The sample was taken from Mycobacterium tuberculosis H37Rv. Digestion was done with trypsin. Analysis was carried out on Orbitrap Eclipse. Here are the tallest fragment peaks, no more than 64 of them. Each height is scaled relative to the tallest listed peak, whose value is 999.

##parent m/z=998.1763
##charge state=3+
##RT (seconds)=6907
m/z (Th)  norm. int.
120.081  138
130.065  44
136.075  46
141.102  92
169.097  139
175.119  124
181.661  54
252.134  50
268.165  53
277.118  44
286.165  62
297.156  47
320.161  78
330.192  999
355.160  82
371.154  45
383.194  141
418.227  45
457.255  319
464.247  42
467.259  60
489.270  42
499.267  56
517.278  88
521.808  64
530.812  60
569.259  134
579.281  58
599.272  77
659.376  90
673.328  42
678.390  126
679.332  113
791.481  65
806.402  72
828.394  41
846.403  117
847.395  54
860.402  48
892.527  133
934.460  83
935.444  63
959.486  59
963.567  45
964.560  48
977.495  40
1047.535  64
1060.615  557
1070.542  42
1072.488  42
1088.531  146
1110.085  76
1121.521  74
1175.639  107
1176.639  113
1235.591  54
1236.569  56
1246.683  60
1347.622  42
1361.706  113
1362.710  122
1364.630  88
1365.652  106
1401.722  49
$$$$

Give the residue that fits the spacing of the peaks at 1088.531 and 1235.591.
Difference 147.060, in line with phenylalanine (F) (residue mass 147.068).

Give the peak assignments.
175.119 [y1 +R], 678.390 [y6], 791.481 [y7 +I], 892.527 [y8 +T], 963.567 [y9 +A], 1060.615 [y10 +P], 530.812 [y10^2], 1175.639 [y11 +D], 1246.683 [y12 +A], 1361.706 [y13 +D], 169.097 [b2 +PA], 297.156 [b3 +Q], 467.259 [b5 +GL], 846.403 [b8 +TYD], 959.486 [b9 +L], 1088.531 [b10 +E], 1235.591 [b11 +F], 1364.630 [b12 +E], 521.808 [y10-18^2], 828.394 [b8-18], 1347.622 [b12-17], 141.102 [a2], 268.165 [int PAV], 355.160 [int ADPA], 383.194 [int PAVD], 569.259 [int PAVDAD], 120.081 [Imm-F], 136.075 [Imm-Y], 1176.639 [y11 13C], 1362.710 [y13 13C]

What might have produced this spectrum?
PAQGLTYDLEFEPAVDADPATISAFVVR [90%]

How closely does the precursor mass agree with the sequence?
Error +6.8 ppm vs. calculated m/z 998.1695.

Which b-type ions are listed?
b2, b3, b5, b8, b9, b10, b11 and b12.

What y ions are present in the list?
y1, y6, y7, y8, y9, y10, y11, y12 and y13.